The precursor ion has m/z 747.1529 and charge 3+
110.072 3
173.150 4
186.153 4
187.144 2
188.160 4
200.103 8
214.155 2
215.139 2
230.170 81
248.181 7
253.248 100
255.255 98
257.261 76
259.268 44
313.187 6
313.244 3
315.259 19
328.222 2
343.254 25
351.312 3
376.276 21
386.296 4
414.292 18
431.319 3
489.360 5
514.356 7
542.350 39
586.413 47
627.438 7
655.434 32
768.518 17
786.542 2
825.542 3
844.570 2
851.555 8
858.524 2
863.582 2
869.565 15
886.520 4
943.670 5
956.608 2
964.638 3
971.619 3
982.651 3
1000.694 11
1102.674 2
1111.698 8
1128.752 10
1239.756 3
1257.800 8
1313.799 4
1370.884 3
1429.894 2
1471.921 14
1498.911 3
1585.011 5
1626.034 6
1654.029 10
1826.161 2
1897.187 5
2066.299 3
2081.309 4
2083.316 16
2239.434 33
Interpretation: (tmt)-LAQLITLEQGK(tmt)PLK(tmt)
Est. probability: 99%
Elemental formula: C95[13C]12H186N21[15N]3O26; Calculated mass: 2238.4284 Da; Error: +3.8 ppm; Precursor neutral mass: 2238.437 Da
Identified fragments: {"cleaved tag": 230.170, "AQL internal": 313.187, "a1": 315.259, "LIT internal": 328.222, "b1": 343.254, "y1": 376.276, "a2": 386.296, "b2": 414.292, "y2": 489.360, "a3": 514.356, "b3": 542.350, "y3": 586.413, "a4": 627.438, "b4": 655.434, "b5": 768.518, "b6-H2O": 851.555, "b6": 869.565, "y4": 943.670, "b7-H2O": 964.638, "b7": 982.651, "y5": 1000.694, "b8": 1111.698, "y6": 1128.752, "b9": 1239.756, "y7": 1257.800, "y8": 1370.884, "y9": 1471.921, "y10": 1585.011, "a11": 1626.034, "b11": 1654.029, "y12": 1826.161, "y13": 1897.187, "prec": 2239.434}

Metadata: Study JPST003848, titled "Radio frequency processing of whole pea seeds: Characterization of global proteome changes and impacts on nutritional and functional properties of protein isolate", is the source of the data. The sample was taken from Lathyrus oleraceus subsp. oleraceus. Sample conditions: material: seed protein isolate. The digestion used trypsin. Instrument | Q Exactive.